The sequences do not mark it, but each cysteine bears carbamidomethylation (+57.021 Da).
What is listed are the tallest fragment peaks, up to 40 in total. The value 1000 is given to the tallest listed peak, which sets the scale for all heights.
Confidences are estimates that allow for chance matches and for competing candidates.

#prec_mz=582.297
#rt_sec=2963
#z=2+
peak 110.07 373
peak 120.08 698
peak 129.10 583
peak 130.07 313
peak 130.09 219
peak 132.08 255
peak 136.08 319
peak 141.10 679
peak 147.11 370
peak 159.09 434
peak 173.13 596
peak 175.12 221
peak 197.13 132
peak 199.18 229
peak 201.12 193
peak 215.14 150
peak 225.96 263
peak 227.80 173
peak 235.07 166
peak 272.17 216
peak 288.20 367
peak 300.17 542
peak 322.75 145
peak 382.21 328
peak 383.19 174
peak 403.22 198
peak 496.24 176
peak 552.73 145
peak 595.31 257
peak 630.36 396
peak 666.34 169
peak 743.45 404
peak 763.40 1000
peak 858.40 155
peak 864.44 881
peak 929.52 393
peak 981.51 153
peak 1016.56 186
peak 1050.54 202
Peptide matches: {"M[+15.9949]SWLQVDLR": "99%"}
Mods: oxidation on M1 | Theoretical neutral mass: 1162.5805 Da | Intensity explained: 22% | Cleavages seen: 7 of 8 | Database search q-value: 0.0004 | Residues the ladder does not order: Q5-V6
Interpreted peaks: 159.09 [imm. W], 175.12 [y1], 235.07 [b2], 288.20 [y2], 403.22 [y3], 630.36 [y5], 743.45 [y6], 929.52 [y7], 1016.56 [y8]

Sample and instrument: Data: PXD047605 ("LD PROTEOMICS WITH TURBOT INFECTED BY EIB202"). Biological source: Scophthalmus maximus. Conditions of this sample: material: liver lipid droplets; time: 48 hours post-injection; treatment: PBS injection (control). Proteins were digested with trypsin. Acquisition: HCD on Q Exactive HF.